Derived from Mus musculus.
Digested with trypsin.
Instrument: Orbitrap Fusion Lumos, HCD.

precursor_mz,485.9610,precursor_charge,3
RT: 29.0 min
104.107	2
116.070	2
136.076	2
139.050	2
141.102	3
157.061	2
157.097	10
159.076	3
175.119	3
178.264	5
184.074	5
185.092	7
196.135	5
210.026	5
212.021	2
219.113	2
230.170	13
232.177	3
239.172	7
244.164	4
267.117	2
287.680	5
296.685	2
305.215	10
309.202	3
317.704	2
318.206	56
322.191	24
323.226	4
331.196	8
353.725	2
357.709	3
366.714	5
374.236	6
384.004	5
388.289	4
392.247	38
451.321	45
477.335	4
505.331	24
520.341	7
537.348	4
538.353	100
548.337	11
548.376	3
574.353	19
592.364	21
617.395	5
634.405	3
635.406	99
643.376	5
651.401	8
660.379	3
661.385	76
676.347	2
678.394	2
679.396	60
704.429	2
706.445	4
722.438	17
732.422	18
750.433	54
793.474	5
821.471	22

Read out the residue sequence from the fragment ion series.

The neutral mass calculated from the precursor m/z 485.9610 and charge 3+ is 1454.861 Da.

y ions: C-terminus first, starting mass water plus a proton (19.018):
y1 451.321: +432.303 = K(+304.21)
y2 538.353: +87.032 = S
y3 635.406: +97.053 = P
y4 706.445: +71.039 = A
Going from the last y ion to the whole peptide (MH+): 749.42 = residues not identified by this step

The b ions, taken from the N-terminus, build up from a proton (1.007):
b1 392.247: +391.240 = S with the terminal +304.21
b2 505.331: +113.084 = L/I
b3 592.364: +87.033 = S
b4 679.396: +87.032 = S
b5 750.433: +71.037 = A
b6 821.471: +71.038 = A
What remains between the final b ion and the whole peptide (MH+, less water)? 616.39 = residues not identified by this step

Calculated mass 1454.859 Da; matched peptide (tmtpro)-SISSAAPSK(tmtpro). The masses do not tell L from I, so that choice is not read from the ladders.

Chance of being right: 99%
Annotated peaks:
451.321,y1
538.353,y2
635.406,y3
318.206,y3^2
706.445,y4
353.725,y4^2
392.247,b1
505.331,b2
592.364,b3
679.396,b4
750.433,b5
821.471,b6
520.341,y2-H2O
617.395,y3-H2O
309.202,y3-H2O^2
574.353,b3-H2O
661.385,b4-H2O
732.422,b5-H2O
477.335,a2
651.401,a4
722.438,a5
793.474,a6
157.097,int(PS-CO)
159.076,int(SA)
185.092,int(PS)
305.215,cleaved tag